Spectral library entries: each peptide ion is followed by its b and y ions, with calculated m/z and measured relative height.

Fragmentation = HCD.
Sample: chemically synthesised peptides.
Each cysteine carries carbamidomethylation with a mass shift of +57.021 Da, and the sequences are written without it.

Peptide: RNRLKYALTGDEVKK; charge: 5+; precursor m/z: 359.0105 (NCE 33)
147.11 1000 "y1",
187.64 155 "y3++",
214.13 343 "b3++",
270.67 162 "b4++",
271.15 63 "b2",
275.21 819 "y2",
277.84 102 "b6+++",
301.52 115 "b7+++",
309.68 159 "y5++",
334.72 881 "b5++",
338.19 320 "y6++",
339.21 76 "b8+++",
372.89 56 "b9+++",
374.28 286 "y3",
388.71 351 "y7++",
416.25 459 "b6++",
430.24 74 "b11+++",
451.77 792 "b7++",
503.32 313 "y4",
508.31 141 "b8++",
540.34 135 "b4",
587.35 108 "b10++",
618.35 298 "y5",
644.86 231 "b11++",
675.37 650 "y6",
776.41 218 "y7"

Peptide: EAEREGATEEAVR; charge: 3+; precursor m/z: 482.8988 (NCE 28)
173.12 3 "y3++",
175.12 210 "y1",
201.09 33 "b2",
237.64 9 "y4++",
274.19 134 "y2",
302.16 17 "y5++",
330.13 6 "b3",
336.65 3 "b6++",
345.22 482 "y3",
352.68 133 "y6++",
372.17 12 "b7++",
388.20 3 "y7++",
422.69 11 "b8++",
474.27 1000 "y4",
486.23 7 "b4",
487.21 3 "b9++",
559.28 69 "y10++",
603.31 625 "y5",
623.80 268 "y11++",
659.32 131 "y12++",
672.29 36 "b6",
704.36 311 "y6",
743.33 126 "b7",
775.39 30 "y7",
832.42 10 "y8",
844.38 36 "b8",
961.46 3 "y9",
973.42 26 "b9"

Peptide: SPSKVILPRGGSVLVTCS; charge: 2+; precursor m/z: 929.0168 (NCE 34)
106.05 19 "y1",
185.09 525 "b2",
266.08 739 "y2",
272.12 229 "b3",
367.13 371 "y3",
400.22 548 "b4",
466.20 57 "y4",
499.29 866 "b5",
590.35 87 "b12++",
612.37 367 "b6",
639.88 376 "b13++",
696.42 497 "b14++",
725.46 278 "b7",
745.96 201 "b15++",
796.48 59 "b16++",
876.50 44 "b17++",
1035.53 40 "y10",
1132.58 1000 "y11",
1179.68 66 "b12",
1245.66 658 "y12",
1278.75 163 "b13",
1358.75 995 "y13",
1391.84 315 "b14",
1457.81 552 "y14",
1490.91 276 "b15",
1585.91 61 "y15",
1591.95 63 "b16",
1672.94 108 "y16"

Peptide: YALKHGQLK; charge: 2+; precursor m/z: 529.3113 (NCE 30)
147.11 298 "y1",
235.11 718 "b2",
260.20 193 "y2",
291.67 34 "y5++",
348.19 126 "b3",
355.72 113 "y6++",
388.26 36 "y3",
399.72 48 "b7++",
412.26 652 "y7++",
445.28 347 "y4",
447.78 591 "y8++",
456.26 134 "b8++",
476.29 50 "b4",
582.34 1000 "y5",
613.35 27 "b5",
670.37 40 "b6",
710.43 506 "y6",
798.43 163 "b7",
823.51 433 "y7",
894.55 117 "y8",
911.51 253 "b8"

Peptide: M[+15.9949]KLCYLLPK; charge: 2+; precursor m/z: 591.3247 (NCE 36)
147.11 195 "y1",
244.17 1000 "y2",
275.13 5 "b4++",
276.14 131 "b2",
356.66 13 "b5++",
357.25 104 "y3",
389.22 104 "b3",
470.33 20 "y4",
517.81 28 "y8++",
549.25 37 "b4",
633.40 33 "y5",
712.32 105 "b5",
793.43 99 "y6",
825.40 105 "b6",
906.51 110 "y7",
938.48 43 "b7",
1034.61 13 "y8"